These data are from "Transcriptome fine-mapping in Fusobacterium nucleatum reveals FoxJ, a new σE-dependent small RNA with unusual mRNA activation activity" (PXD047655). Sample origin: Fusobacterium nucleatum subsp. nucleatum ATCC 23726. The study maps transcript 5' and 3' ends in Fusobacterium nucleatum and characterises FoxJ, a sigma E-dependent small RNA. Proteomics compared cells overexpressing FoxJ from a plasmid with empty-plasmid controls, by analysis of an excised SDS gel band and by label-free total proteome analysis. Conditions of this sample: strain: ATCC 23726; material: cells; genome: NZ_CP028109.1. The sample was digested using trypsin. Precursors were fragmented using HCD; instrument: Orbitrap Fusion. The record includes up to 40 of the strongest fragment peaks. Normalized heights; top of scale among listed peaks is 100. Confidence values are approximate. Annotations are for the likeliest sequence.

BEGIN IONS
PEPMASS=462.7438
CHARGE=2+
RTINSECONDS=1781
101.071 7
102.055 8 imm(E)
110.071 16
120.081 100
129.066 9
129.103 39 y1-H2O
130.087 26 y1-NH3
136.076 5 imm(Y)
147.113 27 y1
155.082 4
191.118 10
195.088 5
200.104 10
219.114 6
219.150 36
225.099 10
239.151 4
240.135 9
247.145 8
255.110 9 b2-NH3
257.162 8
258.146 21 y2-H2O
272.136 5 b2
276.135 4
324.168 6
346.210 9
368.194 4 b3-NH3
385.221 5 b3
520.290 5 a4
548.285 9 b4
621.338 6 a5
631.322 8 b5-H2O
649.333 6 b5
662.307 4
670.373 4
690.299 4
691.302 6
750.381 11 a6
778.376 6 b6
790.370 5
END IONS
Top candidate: DRLYTEK - 99%
Molecular formula: C40H65N11O14
Error: +1.9 ppm
Explained intensity: 41%
Protein's organism: Fusobacterium nucleatum
Neutral mass: 923.473 Da
Residues the ladder does not order: D1-R2